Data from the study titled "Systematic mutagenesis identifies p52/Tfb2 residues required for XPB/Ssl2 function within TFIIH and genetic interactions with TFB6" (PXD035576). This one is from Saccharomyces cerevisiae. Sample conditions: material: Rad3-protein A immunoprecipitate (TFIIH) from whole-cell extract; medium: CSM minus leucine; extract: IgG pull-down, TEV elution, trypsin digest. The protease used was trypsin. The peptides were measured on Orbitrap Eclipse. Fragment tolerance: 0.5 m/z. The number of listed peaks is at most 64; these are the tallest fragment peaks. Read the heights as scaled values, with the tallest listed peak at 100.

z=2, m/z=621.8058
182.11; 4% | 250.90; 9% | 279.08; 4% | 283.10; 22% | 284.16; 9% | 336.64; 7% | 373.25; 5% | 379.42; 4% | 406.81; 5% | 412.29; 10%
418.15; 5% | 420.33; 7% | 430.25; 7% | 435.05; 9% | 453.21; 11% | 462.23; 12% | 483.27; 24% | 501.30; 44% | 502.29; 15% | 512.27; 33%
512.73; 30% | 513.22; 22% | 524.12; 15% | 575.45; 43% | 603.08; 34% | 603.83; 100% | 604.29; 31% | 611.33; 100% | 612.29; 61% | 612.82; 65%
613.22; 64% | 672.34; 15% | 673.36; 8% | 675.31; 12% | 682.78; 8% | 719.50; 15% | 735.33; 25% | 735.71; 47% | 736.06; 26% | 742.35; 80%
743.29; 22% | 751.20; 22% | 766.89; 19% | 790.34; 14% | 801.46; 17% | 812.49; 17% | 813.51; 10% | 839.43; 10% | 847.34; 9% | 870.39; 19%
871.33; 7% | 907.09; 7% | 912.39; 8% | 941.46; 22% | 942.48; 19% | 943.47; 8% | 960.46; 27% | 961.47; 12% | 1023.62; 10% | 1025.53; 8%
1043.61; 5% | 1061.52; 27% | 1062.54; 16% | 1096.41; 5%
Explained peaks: 182.11 y1, 283.10 y2, 453.21 y4, 611.33 y6, 742.35 y7, 870.39 y9, 941.46 y10, 373.25 b4, 430.25 b5, 501.30 b6, 790.34 b9, 847.34 b10, 960.46 b11, 1061.52 b12, 412.29 b5-H2O, 483.27 b6-H2O, 1043.61 b12-H2O, 612.82 p-H2O++, 502.29 b6 isotope, 743.29 y7 isotope, 871.33 y9 isotope, 961.47 b11 isotope, 1062.54 b12 isotope
Putative peptide: STLAGAMSAGLTY, probability 0.99
Modifications: none | Monoisotopic mass: 1241.5962 Da | Explained intensity: 41% | Bond coverage: 9 of 12 | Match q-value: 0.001 | Source protein: General transcription and DNA repair factor IIH subunit TFB4 (TFB4, Q12004) | Protein positions: 147-159 | Organism: Saccharomyces cerevisiae | Observed mass: 1241.597 Da